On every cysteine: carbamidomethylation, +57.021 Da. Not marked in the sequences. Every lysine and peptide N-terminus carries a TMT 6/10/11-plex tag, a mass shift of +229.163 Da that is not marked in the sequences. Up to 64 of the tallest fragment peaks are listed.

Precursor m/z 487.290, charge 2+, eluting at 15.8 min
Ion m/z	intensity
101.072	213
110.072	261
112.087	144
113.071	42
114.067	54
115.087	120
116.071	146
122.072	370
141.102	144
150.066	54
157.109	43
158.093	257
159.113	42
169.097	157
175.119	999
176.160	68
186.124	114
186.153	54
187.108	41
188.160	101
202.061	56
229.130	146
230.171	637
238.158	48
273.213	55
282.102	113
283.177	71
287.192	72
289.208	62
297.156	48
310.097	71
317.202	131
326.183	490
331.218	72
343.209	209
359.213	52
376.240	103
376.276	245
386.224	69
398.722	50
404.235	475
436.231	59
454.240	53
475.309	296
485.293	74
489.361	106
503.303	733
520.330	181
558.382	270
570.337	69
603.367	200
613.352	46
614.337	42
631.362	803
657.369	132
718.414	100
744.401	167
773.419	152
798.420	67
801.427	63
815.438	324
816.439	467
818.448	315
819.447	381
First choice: SSVQPAR
How sure: 90%
Runners-up: nothing close
Modifications: only the fixed ones
Elemental formula: C38[13C]4H73N12[15N]O13
Calculated mass: 972.5555 Da
Matched intensity: 58%
Bond coverage: 5 of 6
Taxon: Mus musculus
Residues the ladder does not order: P5-A6
Assigned peaks: imm(Q) (101.07), imm(R-NH3) (112.09), int PA-CO (141.10), y1-H2O (157.11), y1-NH3 (158.09), int SV-CO (159.11), int PA (169.10), y1 (175.12), int SV (187.11), y2-NH3 (229.13), intact tag (230.17), a1 (289.21), int QPA (297.16), b1 (317.20), y3-NH3 (326.18), y3 (343.21), a2 (376.24), b2-H2O (386.22), b2 (404.24), y4-NH3 (454.24), a3 (475.31), b3-H2O (485.29), b3 (503.30), y5 (570.34), a4 (603.37), b4-H2O (613.35), b4-NH3 (614.34), b4 (631.36), y6 (657.37)

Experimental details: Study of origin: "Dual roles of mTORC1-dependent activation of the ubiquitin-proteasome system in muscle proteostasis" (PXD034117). Sample origin: Mus musculus. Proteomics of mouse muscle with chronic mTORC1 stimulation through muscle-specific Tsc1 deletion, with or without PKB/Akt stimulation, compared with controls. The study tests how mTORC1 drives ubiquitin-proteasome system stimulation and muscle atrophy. Proteolytic enzyme: trypsin. Spectra were acquired on Q Exactive HF.